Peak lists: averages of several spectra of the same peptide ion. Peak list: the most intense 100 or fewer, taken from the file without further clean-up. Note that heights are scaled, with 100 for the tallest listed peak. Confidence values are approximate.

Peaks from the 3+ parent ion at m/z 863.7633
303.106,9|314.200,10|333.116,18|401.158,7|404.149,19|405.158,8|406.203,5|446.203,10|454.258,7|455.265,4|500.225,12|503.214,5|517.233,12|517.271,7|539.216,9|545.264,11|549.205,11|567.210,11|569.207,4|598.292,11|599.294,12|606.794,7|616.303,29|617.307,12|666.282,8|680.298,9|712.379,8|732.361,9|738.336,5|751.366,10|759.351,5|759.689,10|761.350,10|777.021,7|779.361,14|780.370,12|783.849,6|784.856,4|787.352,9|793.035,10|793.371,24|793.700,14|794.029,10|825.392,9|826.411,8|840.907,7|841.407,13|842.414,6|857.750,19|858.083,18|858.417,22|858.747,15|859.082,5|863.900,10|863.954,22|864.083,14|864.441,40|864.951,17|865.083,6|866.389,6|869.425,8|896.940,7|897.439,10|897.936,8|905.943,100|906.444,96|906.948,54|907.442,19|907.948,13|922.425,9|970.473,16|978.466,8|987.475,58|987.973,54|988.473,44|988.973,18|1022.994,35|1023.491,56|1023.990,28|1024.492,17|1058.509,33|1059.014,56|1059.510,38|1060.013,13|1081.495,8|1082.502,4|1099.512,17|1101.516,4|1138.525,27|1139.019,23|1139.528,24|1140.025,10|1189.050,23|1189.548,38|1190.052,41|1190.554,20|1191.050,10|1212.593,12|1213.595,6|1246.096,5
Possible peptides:
#1 VLTC[Carbamidomethyl]AAYPTSDVVIETHKEDDLL (prob. 99%)
Modifications: carbamidomethylation on C4; Theoretical neutral mass: 2588.2680 Da; Backbone bonds with an ion: 11 of 22; Protein match: Ferredoxin-2, chloroplastic (FDX2, O80429)
Fragment ions: [(732.361, "y6+"), (869.425, "y7+ +H"), (970.473, "y8+ +T"), (1099.512, "y9+ +E"), (1212.593, "y10+ +I"), (606.794, "y10++"), (905.943, "y16++"), (987.475, "y17++ +Y"), (1022.994, "y18++ +A"), (1058.509, "y19++ +A"), (1138.525, "y20++ +C[Carbamidomethyl]"), (759.351, "y20+++"), (1189.050, "y21++ +T"), (793.035, "y21+++"), (314.200, "b3+ +VLT"), (545.264, "b5+ +C[Carbamidomethyl]A"), (616.303, "b6+ +A"), (779.361, "b7+ +Y"), (1081.495, "y9-H2O+"), (896.940, "y16-H2O++"), (897.439, "y16-NH3++"), (978.466, "y17-H2O++"), (598.292, "b6-H2O+"), (761.350, "b7-H2O+"), (517.271, "a5+"), (751.366, "a7+"), (857.750, "prec-H2O+++"), (303.106, "internal C[Carbamidomethyl]AA"), (333.116, "internal TC[Carbamidomethyl]A"), (401.158, "internal PTSD"), (404.149, "internal TC[Carbamidomethyl]AA"), (446.203, "internal LTC[Carbamidomethyl]A"), (500.225, "internal PTSDV"), (599.294, "internal PTSDVV"), (405.158, "internal TC[Carbamidomethyl]AA iso1"), (617.307, "b6+ iso1"), (759.689, "y20+++ iso1"), (780.370, "b7+ iso1"), (793.371, "y21+++ iso1"), (793.700, "y21+++ iso2"), (794.029, "y21+++ iso3"), (858.083, "prec-H2O+++ iso1"), (858.417, "prec-H2O+++ iso2"), (858.747, "prec-H2O+++ iso3"), (897.936, "y16-NH3++ iso1"), (906.444, "y16++ iso1"), (906.948, "y16++ iso2"), (907.442, "y16++ iso3"), (987.973, "y17++ iso1"), (988.473, "y17++ iso2"), (988.973, "y17++ iso3"), (1023.491, "y18++ iso1"), (1023.990, "y18++ iso2"), (1024.492, "y18++ iso3"), (1059.014, "y19++ iso1"), (1059.510, "y19++ iso2"), (1060.013, "y19++ iso3"), (1082.502, "y9-H2O+ iso1"), (1139.019, "y20++ iso1"), (1139.528, "y20++ iso2"), (1140.025, "y20++ iso3"), (1189.548, "y21++ iso1"), (1190.052, "y21++ iso2"), (1190.554, "y21++ iso3"), (1213.595, "y10+ iso1")]

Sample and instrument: Sample: Zea mays. Fragmentation used: CID.